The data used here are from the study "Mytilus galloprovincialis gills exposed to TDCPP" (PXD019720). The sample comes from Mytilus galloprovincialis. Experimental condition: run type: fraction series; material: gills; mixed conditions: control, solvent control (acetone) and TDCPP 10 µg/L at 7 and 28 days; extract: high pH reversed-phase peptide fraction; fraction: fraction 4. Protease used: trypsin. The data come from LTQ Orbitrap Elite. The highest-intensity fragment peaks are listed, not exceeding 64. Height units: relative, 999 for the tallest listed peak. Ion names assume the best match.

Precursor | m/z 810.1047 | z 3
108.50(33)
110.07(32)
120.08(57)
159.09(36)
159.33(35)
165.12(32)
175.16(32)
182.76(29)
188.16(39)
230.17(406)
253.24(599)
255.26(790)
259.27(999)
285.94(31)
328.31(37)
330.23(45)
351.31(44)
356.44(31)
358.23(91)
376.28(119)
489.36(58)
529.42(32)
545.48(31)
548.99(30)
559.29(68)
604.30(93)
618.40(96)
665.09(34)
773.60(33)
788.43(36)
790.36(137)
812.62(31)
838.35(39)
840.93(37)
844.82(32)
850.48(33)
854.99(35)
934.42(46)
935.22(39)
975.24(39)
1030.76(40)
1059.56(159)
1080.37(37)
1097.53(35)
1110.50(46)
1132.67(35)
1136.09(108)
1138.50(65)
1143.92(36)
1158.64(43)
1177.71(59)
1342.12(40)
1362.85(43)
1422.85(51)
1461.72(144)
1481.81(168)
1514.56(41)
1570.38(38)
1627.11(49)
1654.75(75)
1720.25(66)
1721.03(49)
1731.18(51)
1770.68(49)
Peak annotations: whole tag 230.17, b5 790.36, y1 376.28, y3 618.40, b3 604.30, b1 358.23, b9 1138.50, y6 1177.71, y2 489.36, immonium F 120.08, a9 1110.50, b7 934.42, a1 330.23
Best match: (+229.16)-QMDADGSGFLSK(+229.16)DEIK(+229.16) - high
Molecular formula: C97[13C]12H177N22[15N]3O34S
Theoretical neutral mass: 2427.2924 Da
Explained intensity: 22%
Cleavages seen: 9 of 15
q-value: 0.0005
Protein match: Sulfhydryl light chain (MGAL_10B031769, A0A8B6CFE5)
Residues: 85-100